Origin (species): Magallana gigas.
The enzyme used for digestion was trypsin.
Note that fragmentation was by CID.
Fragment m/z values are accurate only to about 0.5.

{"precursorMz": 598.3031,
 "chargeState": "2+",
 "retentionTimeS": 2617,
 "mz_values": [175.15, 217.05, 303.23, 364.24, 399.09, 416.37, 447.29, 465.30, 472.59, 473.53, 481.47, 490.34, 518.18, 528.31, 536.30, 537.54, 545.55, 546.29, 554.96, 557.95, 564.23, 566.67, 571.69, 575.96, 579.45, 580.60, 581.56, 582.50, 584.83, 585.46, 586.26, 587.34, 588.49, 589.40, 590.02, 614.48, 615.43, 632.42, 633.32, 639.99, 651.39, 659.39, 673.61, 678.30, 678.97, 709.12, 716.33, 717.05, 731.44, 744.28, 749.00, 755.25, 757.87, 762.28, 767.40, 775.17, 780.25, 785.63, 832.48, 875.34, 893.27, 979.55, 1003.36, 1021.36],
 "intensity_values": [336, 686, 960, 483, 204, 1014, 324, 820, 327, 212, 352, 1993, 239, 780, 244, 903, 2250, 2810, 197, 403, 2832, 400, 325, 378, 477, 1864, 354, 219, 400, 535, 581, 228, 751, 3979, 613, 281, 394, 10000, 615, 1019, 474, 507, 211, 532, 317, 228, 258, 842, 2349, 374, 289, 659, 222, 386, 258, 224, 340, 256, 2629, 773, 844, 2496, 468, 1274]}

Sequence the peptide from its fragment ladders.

With a charge of 2+, the precursor at m/z 598.3031 amounts to 1194.592 Da as a neutral molecule.

y series, C-terminal end first, starting from the mass of water plus a proton (19.018):
y1 175.15: +156.13 = R
y2 303.23: +128.08 = K/Q
y3 416.37: +113.14 = L/I
y4 545.55: +129.18 = E
y5 632.42: +86.87 = S
y6 731.44: +99.02 = V
y7 832.48: +101.04 = T
y8 979.55: +147.07 = F
Going from the last y ion to the whole peptide (MH+): 216.05 = possibly C + L/I, or D + T, or E + S (order not shown)

b series, reading in from the N-terminus, initial value a proton (1.007):
b2 217.05: +216.04 = possibly C + L/I, or D + T, or E + S (order not shown)
b3 364.24: +147.19 = F
b4 465.30: +101.06 = T
b5 564.23: +98.93 = V
b6 651.39: +87.16 = S
b7 780.25: +128.86 = E
b8 893.27: +113.02 = L/I
b9 1021.36: +128.09 = K/Q
Final b -> MH+ less water: 156.23 = R

Together the steps give [216.04]FTVSEL(K/Q)R, with each open stretch written as its mass. L = Leu or Ile.

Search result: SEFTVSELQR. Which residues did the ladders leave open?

216.04 = SE (calculated 216.075)
Peptide mass: 1194.588 Da (calculated).

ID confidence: secure
Annotation: 632.42 y(5) | 589.40 precursor-18^2+ | 564.23 b(5) | 546.29 b(5)-18 | 832.48 y(7) | 979.55 y(8) | 731.44 y(6) | 545.55 y(4) | 490.34 y(8)^2+ | 1021.36 b(9) | 416.37 y(3) | 303.23 y(2) | 893.27 b(8) | 465.30 b(4) | 528.31 y(4)-17 | 217.05 b(2) | 364.24 b(3) | 651.39 b(6) | 615.43 y(5)-17 | 762.28 b(7)-18 | 780.25 b(7) | 175.15 y(1) | 447.29 b(4)-18 | 614.48 y(5)-18 | 536.30 a(5)